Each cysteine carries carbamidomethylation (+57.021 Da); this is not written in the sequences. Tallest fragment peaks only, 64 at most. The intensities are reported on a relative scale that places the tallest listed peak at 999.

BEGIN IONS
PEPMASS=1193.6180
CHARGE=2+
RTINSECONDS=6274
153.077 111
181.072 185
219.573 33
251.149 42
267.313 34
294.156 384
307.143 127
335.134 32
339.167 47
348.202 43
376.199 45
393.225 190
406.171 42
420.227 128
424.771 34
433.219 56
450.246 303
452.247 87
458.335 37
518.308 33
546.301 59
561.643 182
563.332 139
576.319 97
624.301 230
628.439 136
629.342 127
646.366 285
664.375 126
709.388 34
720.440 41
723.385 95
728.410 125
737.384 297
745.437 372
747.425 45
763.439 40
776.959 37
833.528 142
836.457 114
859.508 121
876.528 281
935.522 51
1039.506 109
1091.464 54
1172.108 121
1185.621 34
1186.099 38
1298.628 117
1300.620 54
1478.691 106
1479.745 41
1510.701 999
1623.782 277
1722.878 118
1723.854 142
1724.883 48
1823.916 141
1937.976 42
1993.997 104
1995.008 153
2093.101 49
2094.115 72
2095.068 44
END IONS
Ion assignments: 153.077 is a(1), 181.072 is b(1), 294.156 is b(2), 307.143 is y(2), 393.225 is b(3), 420.227 is y(3), 450.246 is b(4), 563.332 is b(5), 576.319 is y(5), 646.366 is b(6)-H2O, 664.375 is b(6), 723.385 is y(6), 745.437 is b(7)-H2O, 763.439 is b(7), 876.528 is b(8), 1039.506 is y(9), 1298.628 is y(12), 1510.701 is y(14), 1623.782 is y(15), 1722.878 is y(16), 1823.916 is y(17), 1993.997 is y(19), 1995.008 is y(19) iso1, 2093.101 is y(20), 2094.115 is y(20) iso1
Candidates:
1. (+43.01)-HLVGLTVIPDSTAGCVFGVICK	secure, 99%
Error: +1.2 ppm

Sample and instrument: organism=Homo sapiens. The sample: strain: NB4; material: cells; medium: RPMI-1640; method: label-free nanoLC-MS/MS, Q Exactive, Top10 HCD. Enzymatic digestion was performed using trypsin. Fragmentation was done with HCD.